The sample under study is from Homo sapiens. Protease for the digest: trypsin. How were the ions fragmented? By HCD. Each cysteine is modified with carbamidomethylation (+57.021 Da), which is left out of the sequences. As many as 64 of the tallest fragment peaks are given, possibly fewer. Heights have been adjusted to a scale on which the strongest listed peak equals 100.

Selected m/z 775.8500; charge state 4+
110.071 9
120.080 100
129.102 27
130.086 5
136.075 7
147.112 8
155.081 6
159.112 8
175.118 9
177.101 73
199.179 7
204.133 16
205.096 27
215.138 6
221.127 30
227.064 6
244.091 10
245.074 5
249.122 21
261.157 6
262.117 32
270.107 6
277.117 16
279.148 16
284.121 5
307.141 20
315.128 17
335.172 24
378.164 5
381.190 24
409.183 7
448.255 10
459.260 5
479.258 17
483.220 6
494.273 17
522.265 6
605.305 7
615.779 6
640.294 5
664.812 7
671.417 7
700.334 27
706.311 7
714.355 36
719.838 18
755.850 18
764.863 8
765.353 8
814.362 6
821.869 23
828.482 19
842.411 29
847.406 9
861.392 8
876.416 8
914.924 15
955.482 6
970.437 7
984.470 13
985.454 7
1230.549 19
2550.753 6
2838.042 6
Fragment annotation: 147.112 y1 +K, 204.133 y2 +G, 335.172 y3 +M, 448.255 y4 +I, 700.334 y6 +HD, 847.406 y7 +F, 984.470 y8 +H, 664.812 y11^2 +VNM, 821.869 y14^2 +DQA, 914.924 y16^2 +SV, 205.096 b2 +GF, 262.117 b3 +G, 409.183 b4 +F, 522.265 b5 +I, 129.102 y1-H2O, 130.086 y1-NH3, 755.850 y13-NH3^2, 970.437 y17-NH3^2, 605.305 b6-H2O, 177.101 a2, 381.190 a4, 494.273 a5, 215.138 int(IT), 221.127 int(TF-CO), 227.064 int(ED-H2O), 244.091 int(DQ), 245.074 int(ED), 249.122 int(TF), 261.157 int(FI), 277.117 int(FE), 315.128 int(DQA), 378.164 int(TFE), 110.071 immonium H, 120.080 immonium F
Shortlist:
* GFGFITFEDEQSVDQAVNMHFHDIMGK picked at isotope +1 90%
Modified residues: none
Theoretical neutral mass: 3098.3902 Da
Matched intensity: 66%
Bond coverage: 14 of 26
Source protein: DAZ-associated protein 1 (DAZAP1, Q96EP5)
Protein positions: 155-181
Species: Homo sapiens
Stretches of unproven order: G1-F2, T6-Q11, S12-V13, D14-A16, V17-M19, H22-D23